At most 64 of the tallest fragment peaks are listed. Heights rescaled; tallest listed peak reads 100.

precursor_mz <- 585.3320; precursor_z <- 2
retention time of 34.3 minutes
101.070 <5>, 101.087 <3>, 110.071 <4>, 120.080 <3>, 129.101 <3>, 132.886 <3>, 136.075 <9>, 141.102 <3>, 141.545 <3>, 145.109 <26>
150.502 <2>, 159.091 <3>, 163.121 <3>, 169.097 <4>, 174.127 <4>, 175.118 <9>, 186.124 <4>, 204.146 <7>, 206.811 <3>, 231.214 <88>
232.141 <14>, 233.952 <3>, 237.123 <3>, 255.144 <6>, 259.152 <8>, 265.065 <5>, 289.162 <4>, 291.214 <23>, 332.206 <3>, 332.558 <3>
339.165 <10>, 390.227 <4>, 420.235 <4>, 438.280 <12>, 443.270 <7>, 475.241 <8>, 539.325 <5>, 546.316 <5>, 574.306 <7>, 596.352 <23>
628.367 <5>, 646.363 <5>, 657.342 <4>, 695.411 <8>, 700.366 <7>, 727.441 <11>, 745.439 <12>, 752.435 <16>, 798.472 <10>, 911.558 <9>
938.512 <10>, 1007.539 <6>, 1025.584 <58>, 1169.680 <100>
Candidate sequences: {"(+144.10)-SWGVGTFK(+144.10)": "99%"}
Mods: an iTRAQ 4-plex tag on the N-terminus and an iTRAQ 4-plex tag on K8
Molecular formula: C50[13C]6H84N12[15N]2O13
Precursor error: +0.9 ppm
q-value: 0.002
Species: Triticum aestivum
Measured neutral mass: 1168.649 Da
Termini: one end was not made by the enzyme
Order not shown by the fragments: none
Annotated peaks:
* 120.080 = immonium F
* 145.109 = whole tag
* 159.091 = immonium W
* 204.146 = a1
* 232.141 = b1
* 291.214 = y1
* 390.227 = a2
* 438.280 = y2
* 475.241 = b3
* 539.325 = y3
* 574.306 = b4
* 596.352 = y4
* 695.411 = y5
* 752.435 = y6
* 938.512 = y7

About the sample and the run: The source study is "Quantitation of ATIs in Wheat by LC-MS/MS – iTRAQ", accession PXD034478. Organisms in this study: Triticum aestivum and Triticum turgidum subsp. durum. Amylase/trypsin inhibitors (ATIs) were silenced in common wheat (Bobwhite, by RNAi) and durum wheat (Svevo, by CRISPR-Cas9 editing), and controls and silenced lines were compared by several LC-MS/MS quantitation approaches. In this iTRAQ dataset each durum or common wheat repetition combined the control cultivar (two channels) and one silenced line (two channels) in a 4-plex, fractionated into 12 high-pH fractions. The sample: material: wholemeal flour (grain); extract: total extractable protein (50% 1-propanol, Tris-HCl, DTT), tryptic peptides; itraq mix: control cultivar (114, 116) and ATI-silenced line (115, 117). Digested with trypsin. Measurements were performed with Q Exactive HF as the instrument.